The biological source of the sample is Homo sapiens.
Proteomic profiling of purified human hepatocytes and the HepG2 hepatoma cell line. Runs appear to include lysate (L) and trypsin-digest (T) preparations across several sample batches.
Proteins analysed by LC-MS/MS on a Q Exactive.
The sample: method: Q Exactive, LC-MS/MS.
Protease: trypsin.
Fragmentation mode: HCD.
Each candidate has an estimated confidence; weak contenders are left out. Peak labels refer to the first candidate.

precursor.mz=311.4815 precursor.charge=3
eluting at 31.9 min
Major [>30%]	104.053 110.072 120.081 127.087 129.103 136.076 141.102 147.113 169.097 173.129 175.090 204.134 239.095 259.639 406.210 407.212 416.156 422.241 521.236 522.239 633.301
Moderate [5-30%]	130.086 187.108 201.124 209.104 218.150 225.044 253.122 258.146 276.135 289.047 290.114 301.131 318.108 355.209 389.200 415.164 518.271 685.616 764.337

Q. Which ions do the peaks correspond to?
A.
imm(M) 104.053
imm(H) 110.072
y_1-H2O 129.103
y_1-NH3 130.086
imm(Y) 136.076
a_2 141.102
y_1 147.113
b_2 169.097
y_2-NH3 201.124
y_2 218.150
y_4(2+) 259.639
y_3 355.209
b_4 415.164
int(DYH) 416.156
y_4 518.271
y_5 633.301
y_6 764.337

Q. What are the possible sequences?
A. PAMDYHAK
Estimated probability: 0.99